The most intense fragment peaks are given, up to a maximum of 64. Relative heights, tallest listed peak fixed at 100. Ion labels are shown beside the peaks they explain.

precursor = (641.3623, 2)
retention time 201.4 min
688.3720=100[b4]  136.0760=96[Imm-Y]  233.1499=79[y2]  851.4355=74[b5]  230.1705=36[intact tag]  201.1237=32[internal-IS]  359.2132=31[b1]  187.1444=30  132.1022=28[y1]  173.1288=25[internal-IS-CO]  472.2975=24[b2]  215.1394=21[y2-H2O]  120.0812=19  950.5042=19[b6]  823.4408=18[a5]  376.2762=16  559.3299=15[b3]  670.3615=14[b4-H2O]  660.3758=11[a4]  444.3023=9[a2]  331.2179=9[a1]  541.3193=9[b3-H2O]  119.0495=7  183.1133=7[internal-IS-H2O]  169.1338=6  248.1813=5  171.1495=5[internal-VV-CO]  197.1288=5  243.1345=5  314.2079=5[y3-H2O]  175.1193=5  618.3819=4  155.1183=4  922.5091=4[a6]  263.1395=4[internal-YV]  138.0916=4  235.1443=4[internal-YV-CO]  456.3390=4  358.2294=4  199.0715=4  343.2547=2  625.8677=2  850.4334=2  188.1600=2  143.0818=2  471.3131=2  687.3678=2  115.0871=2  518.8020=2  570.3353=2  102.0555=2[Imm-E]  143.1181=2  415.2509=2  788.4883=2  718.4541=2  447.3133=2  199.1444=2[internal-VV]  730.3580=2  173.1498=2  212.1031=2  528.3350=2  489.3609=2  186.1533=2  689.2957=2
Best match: [TMT6plex]-EISEYVVTL [0.99]
Modifications: a TMT 6/10/11-plex tag on the N-terminus | Formula: C56[13C]4H97N10[15N]O19 | Calculated mass: 1280.7067 Da | Share of listed intensity explained: 80% | Bond coverage: 8 of 8 | From protein: ATP synthase subunit b, chloroplastic (atpF, Q4G399) | Location: 140-148 | Protein's organism: Emiliania huxleyi | Observed mass: 1280.710 Da

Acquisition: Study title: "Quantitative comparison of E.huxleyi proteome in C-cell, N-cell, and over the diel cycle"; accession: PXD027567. The analysed material came from Emiliania huxleyi. For digestion, trypsin was used. The measurements used Q Exactive HF as the mass spectrometer and HCD for fragmentation.